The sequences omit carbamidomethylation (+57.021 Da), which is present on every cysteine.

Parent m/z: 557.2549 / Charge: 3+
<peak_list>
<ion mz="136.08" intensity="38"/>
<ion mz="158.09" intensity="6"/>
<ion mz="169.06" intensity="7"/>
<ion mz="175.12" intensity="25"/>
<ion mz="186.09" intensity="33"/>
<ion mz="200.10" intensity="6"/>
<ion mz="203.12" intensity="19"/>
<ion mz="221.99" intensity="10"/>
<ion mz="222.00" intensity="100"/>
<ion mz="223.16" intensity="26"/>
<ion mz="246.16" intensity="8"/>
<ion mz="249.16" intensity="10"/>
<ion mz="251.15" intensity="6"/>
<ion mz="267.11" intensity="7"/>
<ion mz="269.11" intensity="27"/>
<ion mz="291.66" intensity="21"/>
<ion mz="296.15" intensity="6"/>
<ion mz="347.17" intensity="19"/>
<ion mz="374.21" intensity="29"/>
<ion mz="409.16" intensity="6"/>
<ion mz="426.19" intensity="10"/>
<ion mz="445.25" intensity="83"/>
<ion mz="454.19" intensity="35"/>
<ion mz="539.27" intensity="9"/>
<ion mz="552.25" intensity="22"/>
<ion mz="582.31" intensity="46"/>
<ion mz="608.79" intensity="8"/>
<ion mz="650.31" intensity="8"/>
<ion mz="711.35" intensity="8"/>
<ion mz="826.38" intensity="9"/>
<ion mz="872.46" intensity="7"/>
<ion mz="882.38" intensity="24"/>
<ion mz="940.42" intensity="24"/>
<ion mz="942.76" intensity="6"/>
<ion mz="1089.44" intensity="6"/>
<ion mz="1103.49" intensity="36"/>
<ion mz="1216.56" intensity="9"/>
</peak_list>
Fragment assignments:
imm. Y: 136.08
a2+: 158.09
b2-NH3+: 169.06
y1+: 175.12
b2+: 186.09
int AQ: 200.10
int HI-CO: 223.16
y2+: 246.16
int HI: 251.15
int EH: 267.11
int MH: 269.11
y5++: 291.66
y6-H2O++: 347.17
y3+: 374.21
a4+: 426.19
y4+: 445.25
b4+: 454.19
y9++: 552.25
y5+: 582.31
y10++: 608.79
y6+: 711.35
y7+: 826.38
y8+: 940.42
y9+: 1103.49
Ranked matches:
* ANMHIYNDEHAQAR, probability 99%
Mods: none
Intensity explained: 71%
Cleavages seen: 11 of 13
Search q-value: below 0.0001
Neutral mass: 1668.743 Da

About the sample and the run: This sample is of Cajanus cajan origin. Experimental condition: material: leaf. Digestion protease: trypsin. Analysis was carried out on Q Exactive HF.